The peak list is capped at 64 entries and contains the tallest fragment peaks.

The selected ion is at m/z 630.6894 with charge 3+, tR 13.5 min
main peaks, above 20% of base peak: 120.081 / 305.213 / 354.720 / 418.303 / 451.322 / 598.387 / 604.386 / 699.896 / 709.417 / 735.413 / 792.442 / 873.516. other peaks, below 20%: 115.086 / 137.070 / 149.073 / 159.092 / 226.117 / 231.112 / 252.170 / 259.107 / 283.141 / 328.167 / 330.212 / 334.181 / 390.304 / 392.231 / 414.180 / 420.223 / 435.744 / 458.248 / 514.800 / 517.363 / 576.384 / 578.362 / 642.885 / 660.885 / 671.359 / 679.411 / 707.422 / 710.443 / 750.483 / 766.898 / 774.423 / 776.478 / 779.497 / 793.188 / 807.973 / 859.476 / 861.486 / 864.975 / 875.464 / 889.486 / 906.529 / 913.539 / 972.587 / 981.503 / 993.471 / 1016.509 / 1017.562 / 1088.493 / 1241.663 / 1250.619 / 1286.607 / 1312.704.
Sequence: (tmtpro)-LWMGPQFQFK(tmtpro)
ID confidence: 0.99
Close rivals: none in contention
Mods: a TMTpro tag on the N-terminus and a TMTpro tag on K10 | Chemical formula: C79[13C]14H138N16[15N]4O19S | Calculated monoisotopic mass: 1889.0519 Da | Precursor mass error: -2.9 ppm | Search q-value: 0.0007 | Source protein: BCAS3 microtubule associated cell migration factor (BCAS3, Q9H6U6) | Organism: Homo sapiens | Precursor neutral mass: 1889.046 Da
Fragment assignments:
imm(F)	120.081
imm(W)	159.092
internal GPQ	283.141
intact tag	305.213
a1	390.304
internal MGPQ	414.180
b1	418.303
y1	451.322
a2	576.384
y2	598.387
b2	604.386
a3	707.422
y3-NH3	709.417
b3	735.413
b4-H2O	774.423
b4	792.442
y4	873.516
b5	889.486
b6	1017.562

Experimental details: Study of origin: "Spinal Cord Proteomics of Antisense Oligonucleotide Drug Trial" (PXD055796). Sample organism: Homo sapiens. Proteins were digested with trypsin. Spectra were acquired by HCD fragmentation; the instrument was Orbitrap Astral.